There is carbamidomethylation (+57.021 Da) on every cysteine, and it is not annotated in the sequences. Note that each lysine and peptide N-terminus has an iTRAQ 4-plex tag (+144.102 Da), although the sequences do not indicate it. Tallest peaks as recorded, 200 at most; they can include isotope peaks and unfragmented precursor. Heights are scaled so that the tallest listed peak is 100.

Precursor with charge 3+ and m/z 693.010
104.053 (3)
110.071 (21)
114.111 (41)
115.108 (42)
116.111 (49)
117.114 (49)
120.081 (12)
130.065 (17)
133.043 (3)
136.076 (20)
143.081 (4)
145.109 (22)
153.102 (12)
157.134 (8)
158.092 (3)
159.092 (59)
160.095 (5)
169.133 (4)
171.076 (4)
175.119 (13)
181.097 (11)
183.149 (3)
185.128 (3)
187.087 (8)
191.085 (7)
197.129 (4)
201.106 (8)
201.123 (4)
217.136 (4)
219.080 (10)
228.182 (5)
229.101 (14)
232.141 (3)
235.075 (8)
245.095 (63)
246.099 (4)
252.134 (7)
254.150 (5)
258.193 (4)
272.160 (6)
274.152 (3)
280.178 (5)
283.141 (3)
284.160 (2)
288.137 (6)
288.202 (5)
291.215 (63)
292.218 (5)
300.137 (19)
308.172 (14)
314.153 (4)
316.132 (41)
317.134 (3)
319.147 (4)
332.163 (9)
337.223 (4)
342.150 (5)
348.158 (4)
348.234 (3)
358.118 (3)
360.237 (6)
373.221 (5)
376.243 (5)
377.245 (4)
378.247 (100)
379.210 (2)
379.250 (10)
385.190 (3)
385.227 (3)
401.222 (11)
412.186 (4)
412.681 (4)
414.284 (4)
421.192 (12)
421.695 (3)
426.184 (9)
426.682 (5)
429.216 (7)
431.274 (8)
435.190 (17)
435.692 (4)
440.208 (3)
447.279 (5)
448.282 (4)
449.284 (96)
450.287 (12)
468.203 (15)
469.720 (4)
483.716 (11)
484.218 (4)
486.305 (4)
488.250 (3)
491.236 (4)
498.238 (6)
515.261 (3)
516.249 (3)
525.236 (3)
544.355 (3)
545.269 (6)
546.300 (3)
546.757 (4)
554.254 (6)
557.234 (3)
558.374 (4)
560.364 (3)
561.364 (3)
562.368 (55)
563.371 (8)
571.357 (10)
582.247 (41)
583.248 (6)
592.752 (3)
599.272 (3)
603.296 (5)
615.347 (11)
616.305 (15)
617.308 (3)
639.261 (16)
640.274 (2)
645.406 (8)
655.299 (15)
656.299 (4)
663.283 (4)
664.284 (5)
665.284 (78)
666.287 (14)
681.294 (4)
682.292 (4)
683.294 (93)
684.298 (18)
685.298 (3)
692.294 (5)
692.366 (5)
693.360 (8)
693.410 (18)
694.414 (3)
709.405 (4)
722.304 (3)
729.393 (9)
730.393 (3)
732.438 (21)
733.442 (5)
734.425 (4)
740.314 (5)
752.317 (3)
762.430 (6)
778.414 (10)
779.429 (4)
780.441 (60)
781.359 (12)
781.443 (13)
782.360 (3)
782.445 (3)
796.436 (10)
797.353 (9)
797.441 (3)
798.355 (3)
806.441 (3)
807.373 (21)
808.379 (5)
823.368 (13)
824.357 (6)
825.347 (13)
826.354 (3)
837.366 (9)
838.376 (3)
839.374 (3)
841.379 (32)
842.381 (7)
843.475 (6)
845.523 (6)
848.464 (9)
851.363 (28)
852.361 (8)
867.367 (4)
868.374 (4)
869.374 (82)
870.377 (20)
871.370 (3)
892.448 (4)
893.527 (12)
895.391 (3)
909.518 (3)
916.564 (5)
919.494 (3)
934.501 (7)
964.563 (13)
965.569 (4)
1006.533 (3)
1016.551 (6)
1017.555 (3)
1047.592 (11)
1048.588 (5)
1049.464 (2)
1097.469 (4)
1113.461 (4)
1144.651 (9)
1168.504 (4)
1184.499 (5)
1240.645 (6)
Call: YCNTWPM[Oxidation]AISMLASK 0.99
Mods: oxidation on M7; Calculated monoisotopic mass: 2076.0086 Da; Bonds covered: 12 of 14; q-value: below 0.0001; Neutral mass: 2076.008 Da; Residues whose order the peaks leave open: P6-M7, S10-M11
Interpreted peaks: 104.053: imm(M) | 114.111: reporter ion | 115.108: reporter ion | 116.111: reporter ion | 117.114: reporter ion | 133.043: imm(C(cam)) | 136.076: imm(Y) | 145.109: intact tag | 157.134: internal AI-28 | 159.092: imm(W) | 160.095: imm(W)+i | 185.128: internal AI | 191.085: internal M[Oxidation]A-28 | 201.123: internal IS | 219.080: internal M[Oxidation]A | 245.095: internal PM[Oxidation] | 246.099: internal PM[Oxidation]+i | 254.150: internal AIS-18 | 272.160: internal AIS | 280.178: a1 | 288.137: internal TW | 291.215: y1 | 292.218: y1+i | 308.172: b1 | 316.132: internal PM[Oxidation]A | 317.134: internal PM[Oxidation]A+i | 332.163: internal M[Oxidation]AI | 360.237: y2-18 | 378.247: y2 | 379.250: y2+i | 385.190: internal TWP | 429.216: internal PM[Oxidation]AI | 431.274: y3-18 | 440.208: a2 | 449.284: y3 | 450.287: y3+i | 468.203: b2 | 516.249: internal PM[Oxidation]AIS | 544.355: y4-18 | 554.254: a3 | 562.368: y4 | 563.371: y4+i | 582.247: b3 | 583.248: b3+i | 655.299: a4 | 656.299: a4+i | 665.284: b4-18 | 666.287: b4-18+i | 683.294: b4 | 684.298: b4+i | 685.298: b4+2i | 762.430: y6-18 | 780.441: y6 | 781.443: y6+i | 782.445: y6+2i | 841.379: a5 | 842.381: a5+i | 851.363: b5-18 | 852.361: b5-18+i | 869.374: b5 | 870.377: b5+i | 893.527: y7 | 964.563: y8 | 965.569: y8+i | 1049.464: b7-64 | 1113.461: b7 | 1144.651: y10-64 | 1184.499: b8

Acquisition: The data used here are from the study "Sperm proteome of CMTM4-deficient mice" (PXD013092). Organism(s): Mus musculus. Experimental condition: material: sperm; itraq mix: Cmtm4 knockout and wild type. The peptides result from digestion with trypsin. Measured on Q Exactive.